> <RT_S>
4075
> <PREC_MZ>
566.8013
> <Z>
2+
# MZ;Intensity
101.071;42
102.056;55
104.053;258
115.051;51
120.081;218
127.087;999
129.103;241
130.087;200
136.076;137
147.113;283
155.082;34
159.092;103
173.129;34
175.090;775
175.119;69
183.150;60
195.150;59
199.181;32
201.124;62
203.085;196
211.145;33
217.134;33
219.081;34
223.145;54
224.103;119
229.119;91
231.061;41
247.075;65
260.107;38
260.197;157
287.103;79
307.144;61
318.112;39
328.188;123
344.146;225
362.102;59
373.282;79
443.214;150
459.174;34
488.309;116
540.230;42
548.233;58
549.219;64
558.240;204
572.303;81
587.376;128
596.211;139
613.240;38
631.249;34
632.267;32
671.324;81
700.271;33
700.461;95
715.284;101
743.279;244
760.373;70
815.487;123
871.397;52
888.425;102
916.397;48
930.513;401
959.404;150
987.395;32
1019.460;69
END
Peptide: AMDDLVDILK
Reliability: almost certain
Calculated monoisotopic mass: 1131.5846 Da
Precursor error: +3.1 ppm
Explained intensity: 46%
Cleavages seen: 8 of 9
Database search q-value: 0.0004
Source protein: T-complex protein 1 subunit gamma (LOC116306122, A0A6P8IY04)
Precursor neutral mass: 1131.588 Da
Peptide ends: one end was not made by the enzyme
Assignments: {"175.090": "a2", "930.513": "y8", "147.113": "y1", "104.053": "imm(M)", "129.103": "y1-H2O", "344.146": "internal DDL", "130.087": "y1-NH3", "203.085": "b2", "260.197": "y2", "443.214": "internal DDLV", "587.376": "y5", "328.188": "internal DLV", "815.487": "y7", "488.309": "y4", "700.461": "y6", "373.282": "y3", "362.102": "internal MDD", "318.112": "b3"}

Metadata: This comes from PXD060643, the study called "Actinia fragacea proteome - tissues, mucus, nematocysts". The biological material was derived from Actinia fragacea. Conditions of this sample: extract: SDT buffer protein extract, trypsin digest. The digestion used trypsin. Fragmentation by HCD; spectra measured on Q Exactive HF.